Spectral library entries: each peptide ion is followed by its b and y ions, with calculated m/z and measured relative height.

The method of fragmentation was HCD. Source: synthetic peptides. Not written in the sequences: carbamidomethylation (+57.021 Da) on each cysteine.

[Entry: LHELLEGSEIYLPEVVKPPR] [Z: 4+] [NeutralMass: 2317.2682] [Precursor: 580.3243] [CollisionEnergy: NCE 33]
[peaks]
175.12 4% "y1"
249.16 21% "y4^2"
251.15 9% "b2"
348.23 3% "y6^2"
368.21 2% "b6^2"
369.22 20% "y3"
380.19 9% "b3"
412.75 2% "y7^2"
461.28 100% "y8^2"
493.28 14% "b4"
497.32 9% "y4"
517.82 30% "y9^2"
596.39 10% "y5"
599.35 54% "y10^2"
606.36 15% "b5"
655.90 17% "y11^2"
695.46 7% "y6"
720.42 6% "y12^2"
735.40 13% "b6"
792.43 12% "b7"
824.50 4% "y7"
879.46 7% "b8"
921.55 32% "y8"
1008.50 16% "b9"
1034.64 4% "y9"

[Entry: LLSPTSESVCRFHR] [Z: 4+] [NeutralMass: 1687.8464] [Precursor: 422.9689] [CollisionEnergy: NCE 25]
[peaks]
175.12 11% "y1"
227.18 18% "b2"
292.15 1% "y6^3"
308.18 1% "y4^2"
312.18 1% "y2"
314.21 11% "b3"
321.16 4% "y7^3"
388.19 13% "y5^2"
393.19 2% "y9^3"
411.26 2% "b4"
426.87 2% "y10^3"
437.73 14% "y6^2"
459.22 42% "y11^3"
481.24 99% "y7^2"
488.23 15% "y12^3"
512.31 2% "b5"
545.76 55% "y8^2"
589.28 100% "y9^2"
599.34 2% "b6"
639.80 41% "y10^2"
688.33 17% "y11^2"
731.85 2% "y12^2"
788.39 1% "y13^2"

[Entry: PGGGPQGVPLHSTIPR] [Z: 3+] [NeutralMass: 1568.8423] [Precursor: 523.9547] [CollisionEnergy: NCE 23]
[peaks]
155.08 18% "b2"
175.12 4% "y1"
212.10 11% "b3"
269.12 17% "b4"
272.17 6% "y2"
355.70 50% "y6^2"
366.18 3% "b5"
385.26 3% "y3"
460.77 100% "y8^2"
494.24 16% "b6"
499.26 57% "b11^2"
538.81 33% "y10^2"
542.78 17% "b12^2"
551.26 26% "b7"
573.34 54% "y5"
593.30 3% "b13^2"
602.84 3% "y11^2"
650.33 39% "b8"
651.37 29% "y12^2"
679.88 14% "y13^2"
698.37 3% "b15^2"
708.39 26% "y14^2"
710.39 13% "y6"
736.90 63% "y15^2"
860.46 14% "b10"
920.53 29% "y8"

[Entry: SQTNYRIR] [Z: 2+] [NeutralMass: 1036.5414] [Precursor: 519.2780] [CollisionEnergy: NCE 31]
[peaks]
175.12 100% "y1"
216.10 79% "b2"
288.20 22% "y2"
317.15 10% "b3"
361.21 6% "y5^2"
411.73 23% "y6^2"
475.76 18% "y7^2"
607.37 6% "y4"
721.41 12% "y5"
750.35 39% "b6"
863.44 26% "b7"

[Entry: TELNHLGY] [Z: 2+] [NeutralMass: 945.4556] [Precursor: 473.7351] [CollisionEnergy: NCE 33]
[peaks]
182.08 38% "y1"
231.10 100% "b2"
239.10 26% "y2"
298.15 3% "b5^2"
344.18 2% "b3"
352.19 5% "y3"
354.69 1% "b6^2"
358.69 2% "y6^2"
383.20 1% "b7^2"
423.21 1% "y7^2"
458.22 2% "b4"
489.25 45% "y4"
595.28 14% "b5"
603.29 28% "y5"
708.37 5% "b6"
716.37 51% "y6"
765.39 6% "b7"
845.42 14% "y7"

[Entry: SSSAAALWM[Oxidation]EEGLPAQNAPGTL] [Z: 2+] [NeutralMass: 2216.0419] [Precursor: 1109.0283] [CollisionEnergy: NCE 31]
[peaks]
233.15 12% "y2"
290.17 4% "y3"
387.22 100% "y4"
458.26 13% "y5"
475.21 9% "b6"
572.30 3% "y6"
588.30 7% "b7"
774.38 7% "b8"
868.45 26% "y9"
921.41 3% "b9"
1050.46 4% "b10"
1236.52 6% "b12"
1349.60 6% "b13"
1830.83 3% "b18"

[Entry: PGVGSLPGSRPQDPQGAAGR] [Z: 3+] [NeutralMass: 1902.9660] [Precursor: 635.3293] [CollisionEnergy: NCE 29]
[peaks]
155.08 25% "b2"
175.12 7% "y1"
254.15 13% "b3"
303.18 3% "y3"
311.17 7% "b4"
398.20 6% "b5"
511.29 7% "b6"
624.82 8% "b13^2"
648.82 2% "y13^2"
656.35 34% "y7"
697.35 100% "y14^2"
753.89 9% "y15^2"
797.41 15% "y16^2"
825.92 40% "y17^2"
875.45 11% "y18^2"
903.96 24% "y19^2"
996.49 4% "y10"

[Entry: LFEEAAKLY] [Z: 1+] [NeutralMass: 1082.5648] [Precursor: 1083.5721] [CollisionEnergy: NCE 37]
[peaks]
182.08 3% "y1"
261.16 100% "b2"
295.17 9% "y2"
390.20 44% "b3"
423.26 20% "y3"
494.30 4% "y4"
519.24 19% "b4"
565.33 1% "y5"
590.28 7% "b5"
661.32 3% "b6"
789.41 2% "b7"
902.50 8% "b8"

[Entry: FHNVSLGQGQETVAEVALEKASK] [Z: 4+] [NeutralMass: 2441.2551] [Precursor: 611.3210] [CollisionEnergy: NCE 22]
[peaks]
147.11 1% "y1"
234.14 1% "y2"
285.13 4% "b2"
293.14 3% "b5^2"
349.68 4% "b6^2"
378.20 8% "b7^2"
399.18 1% "b3"
423.26 2% "y8^2"
433.28 1% "y4"
442.22 20% "b8^2"
470.74 12% "b9^2"
487.78 2% "y9^2"
498.25 9% "b4"
501.61 5% "y14^3"
520.61 11% "y15^3"
523.30 9% "y10^2"
534.76 9% "b10^2"
562.32 1% "y5"
563.30 13% "y16^3"
572.83 10% "y11^2"
582.31 19% "y17^3"
585.28 19% "b5"
599.29 12% "b11^2"
620.00 7% "y18^3"
623.36 33% "y12^2"
649.01 3% "y19^3"
649.81 5% "b12^2"
675.40 2% "y6"
687.88 52% "y13^2"
698.36 23% "b6"
713.37 2% "b20^3"
746.44 2% "y7"
751.91 23% "y14^2"
755.38 16% "b7"
780.42 100% "y15^2"
799.38 1% "b15^2"
844.45 14% "y16^2"
872.96 25% "y17^2"
883.44 13% "b8"
884.44 6% "b17^2"
929.50 2% "y18^2"
940.46 3% "b9"
1045.59 2% "y10"